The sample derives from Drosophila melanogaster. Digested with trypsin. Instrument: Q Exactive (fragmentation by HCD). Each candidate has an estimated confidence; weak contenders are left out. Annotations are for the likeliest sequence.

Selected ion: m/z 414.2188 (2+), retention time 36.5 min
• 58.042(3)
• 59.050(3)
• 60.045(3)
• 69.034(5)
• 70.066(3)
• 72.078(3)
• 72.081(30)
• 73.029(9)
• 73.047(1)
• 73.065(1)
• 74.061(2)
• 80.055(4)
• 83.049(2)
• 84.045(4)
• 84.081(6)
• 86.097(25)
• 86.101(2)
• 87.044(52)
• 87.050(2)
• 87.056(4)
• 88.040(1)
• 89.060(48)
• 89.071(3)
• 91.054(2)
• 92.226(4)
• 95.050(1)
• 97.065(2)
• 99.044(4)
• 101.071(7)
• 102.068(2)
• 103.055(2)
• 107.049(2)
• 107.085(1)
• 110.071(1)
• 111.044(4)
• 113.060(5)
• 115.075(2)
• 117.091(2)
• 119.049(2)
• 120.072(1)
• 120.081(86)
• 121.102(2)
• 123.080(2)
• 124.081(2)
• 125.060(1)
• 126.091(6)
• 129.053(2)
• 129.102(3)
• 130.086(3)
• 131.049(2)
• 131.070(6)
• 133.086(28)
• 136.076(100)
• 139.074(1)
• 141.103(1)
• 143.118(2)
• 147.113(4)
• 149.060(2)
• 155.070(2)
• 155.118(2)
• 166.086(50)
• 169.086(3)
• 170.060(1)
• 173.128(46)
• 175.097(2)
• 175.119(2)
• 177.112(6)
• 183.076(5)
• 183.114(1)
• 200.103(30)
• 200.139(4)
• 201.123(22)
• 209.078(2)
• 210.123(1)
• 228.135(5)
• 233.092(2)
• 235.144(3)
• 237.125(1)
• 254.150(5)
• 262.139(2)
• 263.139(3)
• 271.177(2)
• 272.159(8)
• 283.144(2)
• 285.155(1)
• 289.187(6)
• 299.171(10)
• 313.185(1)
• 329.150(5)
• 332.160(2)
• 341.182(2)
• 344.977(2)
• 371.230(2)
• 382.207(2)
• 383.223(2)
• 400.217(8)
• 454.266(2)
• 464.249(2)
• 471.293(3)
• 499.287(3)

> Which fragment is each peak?
y1 +F = 166.086, y2 +Y = 329.150, b2 +SI = 201.123, b3 +A = 272.159, b4 +Q = 400.217, b5 +V = 499.287, b2-H2O = 183.114, b3-H2O = 254.150, b4-H2O = 382.207, a1 = 60.045, a2 = 173.128, a5 = 471.293, int AQ = 200.103, int QV-CO = 200.139, int QV = 228.135, int VY-CO = 235.144, int VY = 263.139, int AQV = 299.171, int IAQ = 313.185, Imm-V = 72.081, Imm-Q-NH3 = 84.045, Imm-L/I = 86.097, Imm-Q = 101.071, Imm-F = 120.081, Imm-Y = 136.076

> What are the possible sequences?
SIAQVYF
P(correct): 90%

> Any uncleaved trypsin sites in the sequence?
There are none.

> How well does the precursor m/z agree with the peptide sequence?
Compared with the calculated m/z (414.2185), the error amounts to +0.7 ppm.

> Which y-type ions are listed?
y1 and y2.

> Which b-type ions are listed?
b2, b3, b4 and b5.